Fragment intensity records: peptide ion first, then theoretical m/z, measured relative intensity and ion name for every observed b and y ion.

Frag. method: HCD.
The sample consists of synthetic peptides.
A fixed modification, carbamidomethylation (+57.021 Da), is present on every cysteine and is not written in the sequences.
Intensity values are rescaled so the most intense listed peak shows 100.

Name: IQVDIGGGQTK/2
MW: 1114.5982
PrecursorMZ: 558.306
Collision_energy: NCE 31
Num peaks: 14
147.113 1 y1
242.150 94 b2
248.160 2 y2
341.218 11 b3
433.241 2 y4
456.245 10 b4
490.262 7 y5
501.764 8 y10++
547.283 46 y6
569.329 3 b5
660.367 21 y7
775.394 47 y8
874.463 100 y9
1002.521 5 y10

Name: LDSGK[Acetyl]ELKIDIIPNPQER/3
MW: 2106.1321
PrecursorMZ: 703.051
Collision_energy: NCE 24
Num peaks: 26
175.119 1 y1
229.118 6 b2
370.688 42 y6++
427.230 6 y7++
513.795 1 b9++
529.273 12 y4
543.277 1 b5
571.309 17 b10++
627.851 22 b11++
643.316 3 y5
661.875 1 y11++
672.320 3 b6
684.393 7 b12++
740.369 100 y6
785.404 6 b7
853.453 5 y7
896.502 4 y15++
913.499 4 b8
940.018 15 y16++
966.537 3 y8
997.531 6 y17++
1026.583 4 b9
1081.564 4 y9
1141.610 12 b10
1254.694 22 b11
1367.778 15 b12

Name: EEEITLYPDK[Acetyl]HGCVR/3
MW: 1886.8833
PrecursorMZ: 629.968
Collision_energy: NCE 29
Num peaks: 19
175.119 3 y1
259.092 11 b2
314.653 2 y5++
388.135 11 b3
399.706 12 y6++
434.218 2 y3
457.219 4 y7++
491.239 11 y4
505.745 100 y8++
587.277 73 y9++
628.298 11 y5
643.819 13 y10++
694.343 30 y11++
750.885 6 y12++
798.404 7 y6
815.406 3 y13++
913.431 5 y7
1010.484 42 y8
1173.547 7 y9

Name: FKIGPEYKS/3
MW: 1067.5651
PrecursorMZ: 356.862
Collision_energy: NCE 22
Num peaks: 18
106.050 5 y1
199.108 1 y3++
234.145 5 y2
272.168 5 b5++
276.171 9 b2
312.155 26 y5++
336.689 4 b6++
340.666 5 y6++
389.255 3 b3
397.208 38 y3
446.276 15 b4
461.256 100 y8++
482.269 1 b8++
526.251 11 y4
623.304 6 y5
672.372 1 b6
680.325 13 y6
793.409 3 y7

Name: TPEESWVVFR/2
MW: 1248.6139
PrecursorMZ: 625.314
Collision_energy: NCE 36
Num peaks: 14
175.119 23 y1
199.108 56 b2
322.187 17 y2
328.150 15 b3
421.256 31 y3
457.193 7 b4
520.324 39 y4
544.225 2 b5
574.790 25 y9++
706.404 39 y5
793.436 86 y6
922.478 100 y7
1051.521 100 y8
1148.573 14 y9